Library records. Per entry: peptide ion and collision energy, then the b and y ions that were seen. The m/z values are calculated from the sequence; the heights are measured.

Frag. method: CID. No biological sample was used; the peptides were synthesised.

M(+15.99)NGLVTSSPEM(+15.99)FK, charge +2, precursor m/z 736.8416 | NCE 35
262.086	9	b2
294.181	3	y2
319.107	14	b3
432.191	23	b4
441.217	5	y3
531.260	22	b5
570.259	2	y4
606.302	2	y11 2+
632.307	8	b6
667.312	41	y5
719.339	36	b7
754.344	28	y6
806.371	9	b8
841.376	35	y7
942.424	100	y8
1032.467	3	b10
1041.492	63	y9
1154.576	6	y10
1179.502	3	b11
1211.598	10	y11
1326.570	4	b12

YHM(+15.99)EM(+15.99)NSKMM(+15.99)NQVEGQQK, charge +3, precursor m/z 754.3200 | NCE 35
301.130	38	b2
448.165	3	b3
460.251	17	y4
589.294	24	y5
592.730	3	b9 2+
666.248	7	b10 2+
668.821	3	y11 2+
688.362	21	y6
712.337	59	y12 2+
723.269	10	b11 2+
724.243	7	b5
787.299	10	b12 2+
816.421	7	y7
836.833	14	b13 2+
838.286	10	b6
842.876	7	y14 2+
901.354	14	b14 2+
907.398	14	y15 2+
925.318	3	b7
930.464	14	y8
980.915	100	y16 2+
993.894	7	b16 2+
1057.924	10	b17 2+

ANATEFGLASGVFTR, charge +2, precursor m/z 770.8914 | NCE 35
257.124	2	b3
276.167	8	y2
358.172	4	b4
423.235	62	y3
425.743	1	y8 2+
487.215	11	b5
522.303	17	y4
527.788	3	y10 2+
579.325	83	y5
592.309	1	y11 2+
634.283	17	b6
642.833	4	y12 2+
666.357	100	y6
678.351	8	y13 2+
691.305	8	b7
737.394	93	y7
804.389	25	b8
850.478	22	y8
875.426	45	b9
907.500	71	y9
962.458	31	b10
1019.479	6	b11
1054.568	68	y10
1118.548	30	b12
1183.611	17	y11
1265.616	12	b13
1284.658	12	y12
1355.695	3	y13
1366.664	5	b14

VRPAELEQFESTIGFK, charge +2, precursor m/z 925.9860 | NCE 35
294.181	11	y2
351.203	41	y3
353.230	2	b3
424.267	9	b4
462.251	2	b8 2+
464.287	21	y4
535.785	5	b9 2+
553.309	33	b5
565.334	16	y5
593.293	4	y10 2+
600.306	19	b10 2+
652.366	54	y6
666.393	19	b6
694.346	10	b12 2+
749.875	5	y13 2+
750.888	7	b13 2+
779.399	16	b14 2+
781.409	26	y7
795.436	77	b7
798.401	25	y14 2+
852.933	14	b15 2+
876.452	29	y15 2+
1056.536	38	y9
1070.563	37	b9
1185.579	17	y10
1199.605	100	b10
1286.638	15	b11
1298.663	25	y11
1387.685	32	b12
1427.705	10	y12
1500.769	74	b13
1557.791	38	b14
1595.795	82	y14
1704.859	36	b15

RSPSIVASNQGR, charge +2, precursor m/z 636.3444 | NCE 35
232.140	8	y2
244.140	17	b2
360.199	8	y3
422.735	8	y8 2+
428.225	8	b4
456.749	12	b9 2+
474.242	12	y4
514.778	4	y10 2+
541.309	33	b5
549.289	8	b11 2+
561.274	21	y5
632.311	4	y6
640.378	8	b6
711.415	25	b7
731.379	21	y7
798.447	17	b8
844.464	17	y8
912.490	21	b9
931.496	8	y9
1028.548	100	y10
1040.548	17	b10
1097.570	42	b11
1115.580	79	y11